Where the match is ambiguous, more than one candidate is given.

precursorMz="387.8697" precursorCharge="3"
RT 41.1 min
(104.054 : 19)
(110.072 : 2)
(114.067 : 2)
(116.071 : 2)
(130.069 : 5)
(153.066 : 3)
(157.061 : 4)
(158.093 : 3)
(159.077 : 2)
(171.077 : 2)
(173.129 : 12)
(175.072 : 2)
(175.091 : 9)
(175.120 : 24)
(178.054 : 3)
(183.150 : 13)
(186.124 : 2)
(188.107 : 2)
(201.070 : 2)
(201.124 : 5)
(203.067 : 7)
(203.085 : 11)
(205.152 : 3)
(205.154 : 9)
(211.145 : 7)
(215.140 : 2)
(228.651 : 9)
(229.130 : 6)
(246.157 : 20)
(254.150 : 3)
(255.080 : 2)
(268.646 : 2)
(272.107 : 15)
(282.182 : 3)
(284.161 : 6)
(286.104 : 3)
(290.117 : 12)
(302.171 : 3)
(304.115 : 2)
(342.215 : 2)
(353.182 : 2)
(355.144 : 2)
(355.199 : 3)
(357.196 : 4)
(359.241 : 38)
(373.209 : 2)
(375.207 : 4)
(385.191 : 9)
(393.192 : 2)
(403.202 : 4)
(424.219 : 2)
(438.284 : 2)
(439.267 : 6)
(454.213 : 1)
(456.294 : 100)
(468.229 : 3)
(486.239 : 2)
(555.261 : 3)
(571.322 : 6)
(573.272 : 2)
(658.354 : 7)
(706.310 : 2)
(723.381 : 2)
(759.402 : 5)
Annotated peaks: 175.120 y1 +R; 246.157 y2 +A; 359.241 y3 +L; 456.294 y4 +P; 228.651 y4++; 571.322 y5 +D; 658.354 y6 +S; 759.402 y7 +T; 203.085 b2 +MA; 290.117 b3 +S; 403.202 b4 +L; 706.310 b7 +TSD; 158.093 y1-NH3; 229.130 y2-NH3; 342.215 y3-NH3; 438.284 y4-H2O; 439.267 y4-NH3; 272.107 b3-H2O; 385.191 b4-H2O; 486.239 b5-H2O; 573.272 b6-H2O; 175.091 a2; 375.207 a4; 159.077 AS internal; 173.129 SL-CO internal; 175.072 SD-CO internal; 183.150 PL-CO internal; 201.124 SL internal; 203.067 SD internal; 211.145 PL internal; 215.140 LT internal; 282.182 PLA internal; 284.161 SLT-H2O internal; 286.104 TSD-H2O internal; 302.171 SLT internal; 304.115 TSD internal; 373.209 ASLT internal; 104.054 immonium M
Putative peptide: MASLTSDPLAR
Confidence: near certain
Calculated mass: 1160.5860 Da
Mass error: +1.1 ppm
Share of listed intensity explained: 85%
Bond coverage: 9 of 10
Organism: Homo sapiens
Order not shown by the fragments: M1-A2

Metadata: Sample organism: Homo sapiens. Protease: trypsin. MS/MS fragmentation: HCD.